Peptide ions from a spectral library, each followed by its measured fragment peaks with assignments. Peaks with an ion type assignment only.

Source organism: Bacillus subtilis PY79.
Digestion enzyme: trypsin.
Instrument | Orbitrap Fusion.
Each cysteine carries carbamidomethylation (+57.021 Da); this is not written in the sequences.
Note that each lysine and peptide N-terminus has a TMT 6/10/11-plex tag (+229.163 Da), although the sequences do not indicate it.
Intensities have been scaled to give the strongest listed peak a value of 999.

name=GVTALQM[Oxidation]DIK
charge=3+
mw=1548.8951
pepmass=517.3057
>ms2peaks
101.071 49 = immonium Q / 201.123 21 = internal VT / 230.170 231 = whole tag / 242.150 20 = internal LQ / 263.070 27 = internal M[Oxidation]D / 287.192 34 = b1 / 358.266 52 = a2 / 376.276 584 = y1 / 386.261 118 = b2 / 459.314 32 = a3 /
469.298 119 = b3-H2O / 487.309 363 = b3 / 489.361 340 = y2 / 530.351 193 = a4 / 540.336 129 = b4-H2O / 558.346 999 = b4 / 586.377 21 = y3-H2O / 604.388 281 = y3 / 643.436 97 = a5 / 671.431 351 = b5 /
687.426 185 = y4-CH4SO / 751.424 61 = y4 / 771.495 24 = a6 / 799.485 109 = b6 / 815.487 31 = y5-CH4SO / 882.523 40 = b7-CH4SO / 997.554 20 = b8-CH4SO / 1549.915 268 = precursor
Probability correct: 99%

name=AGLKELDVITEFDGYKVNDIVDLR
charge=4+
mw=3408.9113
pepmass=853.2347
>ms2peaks
120.081 184 = immonium F / 136.076 106 = immonium Y / 175.119 144 = y1 / 230.171 351 = whole tag / 271.178 46 = y2-NH3 / 273.214 36 = a1 / 288.204 714 = y2 / 301.209 46 = b1 / 615.387 131 = y5 / 730.414 31 = y6 /
844.461 52 = y7 / 943.530 52 = y8 / 1042.709 41 = a6 / 1070.706 65 = b6 / 1185.735 999 = b7 / 1256.806 34 = a8 / 1284.812 329 = b8 / 1369.895 37 = a9 / 1397.888 193 = b9 / 1480.925 92 = b10-H2O /
1498.937 80 = b10 / 1520.876 250 = y11 / 1627.982 107 = b11 / 1782.978 34 = y13 / 1890.079 138 = b13 / 1947.098 42 = b14 / 2013.069 63 = y15 / 2126.163 54 = y16 / 2225.224 68 = y17 / 2467.423 74 = b16 /
2777.564 33 = b19-H2O / 2795.568 205 = b19 / 3122.750 154 = b22
Probability correct: 99%

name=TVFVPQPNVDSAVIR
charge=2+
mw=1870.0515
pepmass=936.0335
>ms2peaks
175.119 197 = y1 / 212.104 100 = internal PN / 226.119 115 = internal PQ / 230.171 384 = whole tag / 258.146 37 = internal SAV / 271.178 63 = y2-NH3 / 303.224 153 = a1 / 311.173 94 = internal PNV / 331.219 480 = b1 / 402.293 184 = a2 /
412.277 66 = b2-H2O / 426.200 174 = internal PNVD / 430.288 691 = b2 / 437.216 26 = internal PQPN / 458.311 31 = y4 / 536.285 53 = internal PQPNV / 545.343 635 = y5 / 549.362 268 = a3 / 577.357 999 = b3 / 584.270 68 = internal PNVDSA /
643.344 30 = y6-NH3 / 648.431 148 = a4 / 660.370 52 = y6 / 676.426 417 = b4 / 759.439 32 = y7 / 856.453 33 = y8-NH3 / 901.536 116 = b6 / 953.505 46 = y9-NH3 / 970.534 210 = y9 / 1081.570 30 = y10-NH3 /
1178.630 32 = y11-NH3 / 1195.645 659 = y11 / 1294.713 58 = y12 / 1295.716 65 = y12+i / 1441.781 84 = y13 / 1442.784 118 = y13+i
Probability correct: 99%

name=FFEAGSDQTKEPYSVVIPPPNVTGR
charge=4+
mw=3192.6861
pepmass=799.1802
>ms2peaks
120.081 32 = immonium F / 136.076 47 = immonium Y / 175.119 26 = y1 / 230.170 207 = whole tag / 233.128 35 = internal PY-CO / 261.124 25 = internal PY / 309.155 23 = internal PPN / 322.180 26 = y6²⁺ / 330.145 42 = internal FEA-H2O / 333.189 22 = y3 /
348.156 31 = internal FEA / 377.239 43 = b1 / 487.308 28 = internal KE / 524.308 50 = b2 / 546.299 22 = y5 / 588.357 28 = internal TKE / 625.356 26 = a3 / 643.355 183 = y6 / 653.352 138 = b3 / 723.382 36 = y7-NH3 /
724.388 104 = b4 / 740.407 335 = y7 / 781.411 75 = b5 / 820.438 49 = y8-NH3 / 837.460 999 = y8 / 868.443 40 = b6 / 950.545 85 = y9 / 983.470 105 = b7 / 1541.847 52 = a10 / 1569.833 194 = b10 /
1670.888 144 = a11 / 1680.870 48 = b11-H2O / 1698.878 564 = b11 / 1958.996 170 = b13 / 2018.035 109 = a14 / 2028.018 397 = b14-H2O / 2046.029 290 = b14 / 2117.097 110 = a15 / 2127.092 71 = b15-H2O / 2145.100 106 = b15 /
2244.161 74 = b16
Probability correct: 99%